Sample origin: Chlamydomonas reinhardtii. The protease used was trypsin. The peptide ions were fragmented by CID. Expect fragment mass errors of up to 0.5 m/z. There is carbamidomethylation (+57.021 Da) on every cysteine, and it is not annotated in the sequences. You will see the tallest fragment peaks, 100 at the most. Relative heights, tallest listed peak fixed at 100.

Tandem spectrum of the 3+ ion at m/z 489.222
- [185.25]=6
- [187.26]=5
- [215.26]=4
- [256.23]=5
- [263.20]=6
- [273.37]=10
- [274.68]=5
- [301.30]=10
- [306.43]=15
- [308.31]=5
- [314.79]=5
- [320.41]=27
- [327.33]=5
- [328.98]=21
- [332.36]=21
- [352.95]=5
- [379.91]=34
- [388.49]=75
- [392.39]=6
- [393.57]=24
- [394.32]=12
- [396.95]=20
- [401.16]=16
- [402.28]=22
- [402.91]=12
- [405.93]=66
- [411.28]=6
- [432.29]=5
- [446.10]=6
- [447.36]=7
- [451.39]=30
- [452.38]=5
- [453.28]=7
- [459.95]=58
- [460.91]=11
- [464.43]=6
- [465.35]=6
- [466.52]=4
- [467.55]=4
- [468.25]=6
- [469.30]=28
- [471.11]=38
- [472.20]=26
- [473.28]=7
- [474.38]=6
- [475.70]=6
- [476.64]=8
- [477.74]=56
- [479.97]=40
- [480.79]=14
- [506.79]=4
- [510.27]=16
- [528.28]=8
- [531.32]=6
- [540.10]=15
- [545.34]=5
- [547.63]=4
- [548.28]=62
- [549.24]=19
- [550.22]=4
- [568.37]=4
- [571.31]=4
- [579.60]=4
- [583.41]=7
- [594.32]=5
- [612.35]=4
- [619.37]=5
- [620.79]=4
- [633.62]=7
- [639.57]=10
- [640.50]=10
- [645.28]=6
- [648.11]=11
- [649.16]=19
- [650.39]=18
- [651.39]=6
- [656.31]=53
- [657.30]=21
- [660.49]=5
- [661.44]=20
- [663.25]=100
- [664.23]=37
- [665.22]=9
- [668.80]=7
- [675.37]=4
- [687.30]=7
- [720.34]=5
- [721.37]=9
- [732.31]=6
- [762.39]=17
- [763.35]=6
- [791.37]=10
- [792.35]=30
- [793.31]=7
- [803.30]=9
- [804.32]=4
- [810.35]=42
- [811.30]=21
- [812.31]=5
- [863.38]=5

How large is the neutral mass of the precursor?
By the relation M = (m/z − 1.00728) × 3, M is 1464.644 Da.

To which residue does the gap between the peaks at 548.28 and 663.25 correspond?
It works out to 114.97, which fits aspartate (D) (residue mass 115.03).

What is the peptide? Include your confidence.
- AVHYGQFDCSGPK, probability 99%

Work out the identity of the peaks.
301.30 = y3 | 328.98 = b6 2+ | 332.36 = y6 2+ | 402.28 = b7 2+ | 405.93 = y7 2+ | 459.95 = b8 2+ | 471.11 = b4 | 510.27 = b5-H2O | 528.28 = b5 | 548.28 = y5 | 549.24 = y5 iso1 | 656.31 = b6 | 657.30 = b6 iso1 | 663.25 = y6 | 664.23 = y6 iso1 | 803.30 = b7 | 804.32 = b7 iso1 | 810.35 = y7 | 811.30 = y7 iso1

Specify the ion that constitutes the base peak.
The signal at m/z 663.25 corresponds to y6, namely the last 6 residues (DCSGPK), charge 1+.

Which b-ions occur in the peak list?
b4, b5, b6, b7 and b8.

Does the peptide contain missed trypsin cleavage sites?
Zero missed sites.